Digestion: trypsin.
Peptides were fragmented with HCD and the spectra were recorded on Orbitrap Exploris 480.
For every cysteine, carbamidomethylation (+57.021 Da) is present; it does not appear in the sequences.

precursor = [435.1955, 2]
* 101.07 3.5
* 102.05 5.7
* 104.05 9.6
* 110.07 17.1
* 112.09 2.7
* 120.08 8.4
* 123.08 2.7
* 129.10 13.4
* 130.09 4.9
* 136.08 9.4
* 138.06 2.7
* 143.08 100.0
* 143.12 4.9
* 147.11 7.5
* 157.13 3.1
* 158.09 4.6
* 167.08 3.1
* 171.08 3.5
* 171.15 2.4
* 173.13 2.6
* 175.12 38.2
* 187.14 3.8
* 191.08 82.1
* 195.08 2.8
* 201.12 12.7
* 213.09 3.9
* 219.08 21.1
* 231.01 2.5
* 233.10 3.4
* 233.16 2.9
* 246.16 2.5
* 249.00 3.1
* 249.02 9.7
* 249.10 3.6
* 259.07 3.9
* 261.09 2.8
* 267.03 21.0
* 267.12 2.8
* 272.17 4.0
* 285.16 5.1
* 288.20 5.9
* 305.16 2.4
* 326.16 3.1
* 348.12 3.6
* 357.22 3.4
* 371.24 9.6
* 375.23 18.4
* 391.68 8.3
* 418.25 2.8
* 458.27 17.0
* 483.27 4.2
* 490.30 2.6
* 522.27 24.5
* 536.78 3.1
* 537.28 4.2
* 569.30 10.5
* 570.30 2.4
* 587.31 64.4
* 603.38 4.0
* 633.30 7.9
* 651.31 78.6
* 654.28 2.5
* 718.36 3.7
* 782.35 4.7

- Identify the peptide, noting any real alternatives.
  SMEM[Oxidation]SLR
Match confidence: confident, 99%
Other possibilities: none

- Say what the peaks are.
  175.12 (y1+), 288.20 (y2+), 375.23 (y3+), 522.27 (y4+), 651.31 (y5+), 326.16 (y5++), 782.35 (y6+), 391.68 (y6++), 219.08 (b2+), 348.12 (b3+), 158.09 (y1-NH3+), 357.22 (y3-H2O+), 458.27 (y4-CH4SO+), 587.31 (y5-CH4SO+), 633.30 (y5-H2O+), 718.36 (y6-CH4SO+), 191.08 (a2+), 173.13 (internal SL-CO), 201.12 (internal SL), 233.10 (internal ME-CO), 261.09 (internal ME), 102.05 (immonium E), 104.05 (immonium M), 112.09 (immonium R-NH3)

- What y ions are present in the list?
  y1, y2, y3, y4, y5 and y6.

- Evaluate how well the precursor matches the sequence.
  We calculate m/z 435.1964, so the error is -2.1 ppm.